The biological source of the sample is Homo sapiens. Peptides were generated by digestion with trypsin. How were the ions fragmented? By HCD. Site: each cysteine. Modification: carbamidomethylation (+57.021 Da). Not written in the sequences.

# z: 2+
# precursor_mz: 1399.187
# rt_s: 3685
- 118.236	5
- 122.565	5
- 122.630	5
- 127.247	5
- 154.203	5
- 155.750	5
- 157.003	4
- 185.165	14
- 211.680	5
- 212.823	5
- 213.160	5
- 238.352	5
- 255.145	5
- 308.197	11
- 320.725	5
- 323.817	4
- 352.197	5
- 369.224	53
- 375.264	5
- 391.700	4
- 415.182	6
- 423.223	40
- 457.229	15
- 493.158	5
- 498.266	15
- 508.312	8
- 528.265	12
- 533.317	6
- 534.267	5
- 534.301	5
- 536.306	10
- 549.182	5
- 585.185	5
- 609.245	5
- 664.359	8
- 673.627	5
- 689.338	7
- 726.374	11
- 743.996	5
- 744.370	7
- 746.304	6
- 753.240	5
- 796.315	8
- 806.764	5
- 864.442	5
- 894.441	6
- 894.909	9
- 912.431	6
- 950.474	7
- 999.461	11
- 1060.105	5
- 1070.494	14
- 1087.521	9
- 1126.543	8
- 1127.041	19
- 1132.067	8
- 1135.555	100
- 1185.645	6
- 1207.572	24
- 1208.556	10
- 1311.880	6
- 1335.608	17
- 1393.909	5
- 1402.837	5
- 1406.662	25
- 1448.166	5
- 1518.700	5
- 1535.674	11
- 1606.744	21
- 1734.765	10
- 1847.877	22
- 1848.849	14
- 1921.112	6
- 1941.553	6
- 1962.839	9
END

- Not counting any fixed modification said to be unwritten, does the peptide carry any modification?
  No reportable modification.

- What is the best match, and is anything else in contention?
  {"IVEDAPPIDLQAEAQHASGEVEEPPR": "high, 99%"}

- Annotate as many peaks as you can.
  a2: 185.165
b2: 213.160
y2-NH3: 255.145
internal PPI: 308.197
y3-NH3: 352.197
y3: 369.224
internal VEDA: 415.182
internal PPID: 423.223
b4: 457.229
y4: 498.266
b5: 528.265
internal PPIDL: 536.306
y6: 726.374
b16 2+: 864.442
y8-H2O: 894.441
y8: 912.431
b9: 950.474
y9: 999.461
y10: 1070.494
y21-H2O 2+: 1126.543
y21-NH3 2+: 1127.041
y21 2+: 1135.555
y11: 1207.572
y12: 1335.608
y13: 1406.662
y14-NH3: 1518.700
y15: 1606.744
y17: 1847.877

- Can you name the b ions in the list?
  b2, b4, b5, b9 and b16.

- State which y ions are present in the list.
  y3, y4, y6, y8, y9, y10, y11, y12, y13, y15, y17 and y21.

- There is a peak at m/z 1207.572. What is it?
  Assignment for m/z 1207.572: y11, i.e. the last 11 residues (HASGEVEEPPR), charge 1+.